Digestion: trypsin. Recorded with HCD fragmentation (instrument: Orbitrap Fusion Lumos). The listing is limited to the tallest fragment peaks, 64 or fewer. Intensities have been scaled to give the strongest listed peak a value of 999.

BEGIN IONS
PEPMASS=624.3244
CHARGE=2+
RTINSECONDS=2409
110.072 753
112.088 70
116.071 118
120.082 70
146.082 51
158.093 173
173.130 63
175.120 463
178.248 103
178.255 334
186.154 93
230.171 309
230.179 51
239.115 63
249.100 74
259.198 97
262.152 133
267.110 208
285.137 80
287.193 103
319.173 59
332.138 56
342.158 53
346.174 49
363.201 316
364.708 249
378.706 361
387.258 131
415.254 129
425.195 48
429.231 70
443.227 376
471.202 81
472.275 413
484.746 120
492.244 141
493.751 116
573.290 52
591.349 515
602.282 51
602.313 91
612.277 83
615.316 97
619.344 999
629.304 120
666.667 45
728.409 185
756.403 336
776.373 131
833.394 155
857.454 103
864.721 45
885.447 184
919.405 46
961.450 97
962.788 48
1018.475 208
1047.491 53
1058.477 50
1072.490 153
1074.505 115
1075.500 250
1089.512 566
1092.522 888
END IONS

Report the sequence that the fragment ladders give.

Precursor m/z = 624.3244, charge = 2+, neutral mass = 1246.634 Da.

y series read C-terminus first; origin at water plus a proton (19.018):
y1 175.120: +156.102 = R
y2 262.152: +87.032 = S
y3 363.201: +101.049 = T
y4 492.244: +129.043 = E
y5 629.304: +137.060 = H
y6 776.373: +147.069 = F
y7 833.394: +57.021 = G
y8 961.450: +128.056 = Q
Whole peptide (MH+) minus the last y ion: 286.19 = G with the terminal +229.16

The b ladder begins at 1.007 (a proton) and is read from the N-terminus:
b1 287.193: +286.186 = G with the terminal +229.16
b2 415.254: +128.061 = Q
b3 472.275: +57.021 = G
b4 619.344: +147.069 = F
b5 756.403: +137.059 = H
b6 885.447: +129.044 = E
How far from the last b ion to MH+ minus water? 344.18 = a gap (residues unknown)

Assigned peptide (+229.16)-GQGFHETSR, theoretical mass 1246.626 Da.

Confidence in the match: high, 99%
Marked peaks:
619.344: b4
110.072: Imm-H
591.349: a4
175.120: y1
472.275: b3
443.227: b6++
378.706: b5++
756.403: b5
363.201: y3
230.171: cleaved tag
267.110: internal-HE
728.409: a5
885.447: b6
158.093: y1-NH3
833.394: y7
492.244: y4
262.152: y2
387.258: a2
776.373: y6
415.254: b2
629.304: y5
484.746: b7-H2O++
493.751: b7++
857.454: a6
287.193: b1
259.198: a1
961.450: y8
615.316: precursor-H2O++
602.313: b4-NH3
612.277: y5-NH3
471.202: internal-GFHE
285.137: internal-FH
249.100: internal-HE-H2O
120.082: Imm-F
112.088: Imm-R-NH3
239.115: internal-HE-CO
342.158: internal-GFH
346.174: y3-NH3